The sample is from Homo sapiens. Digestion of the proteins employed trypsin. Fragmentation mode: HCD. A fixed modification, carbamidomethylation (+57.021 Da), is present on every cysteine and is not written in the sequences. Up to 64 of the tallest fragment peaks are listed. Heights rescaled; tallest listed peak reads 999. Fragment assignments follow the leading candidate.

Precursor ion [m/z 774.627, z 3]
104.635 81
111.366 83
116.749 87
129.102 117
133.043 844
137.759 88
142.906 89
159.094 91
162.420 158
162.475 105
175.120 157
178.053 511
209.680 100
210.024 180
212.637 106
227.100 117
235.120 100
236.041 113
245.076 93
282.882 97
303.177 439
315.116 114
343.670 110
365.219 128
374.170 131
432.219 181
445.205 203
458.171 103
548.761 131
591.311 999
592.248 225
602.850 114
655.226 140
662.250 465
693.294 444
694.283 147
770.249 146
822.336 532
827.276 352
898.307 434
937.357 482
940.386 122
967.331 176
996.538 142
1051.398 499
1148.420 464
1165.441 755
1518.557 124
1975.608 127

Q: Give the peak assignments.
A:
* 175.120 = y1 +R
* 303.177 = y2 +Q
* 432.219 = y3 +E
* 592.248 = y4 +C
* 693.294 = y5 +T
* 822.336 = y6 +E
* 937.357 = y7 +D
* 1051.398 = y8 +N
* 1165.441 = y9 +N
* 655.226 = b4
* 770.249 = b5 +D
* 827.276 = b6 +G
* 898.307 = b7 +A
* 1148.420 = y9-NH3
* 315.116 = b2-NH3
* 245.076 = int DE
* 133.043 = immonium C(cam)

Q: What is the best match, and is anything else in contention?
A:
#1 [Carbamyl]-KCCYDGACVNNDETCEQR (confidence 0.99)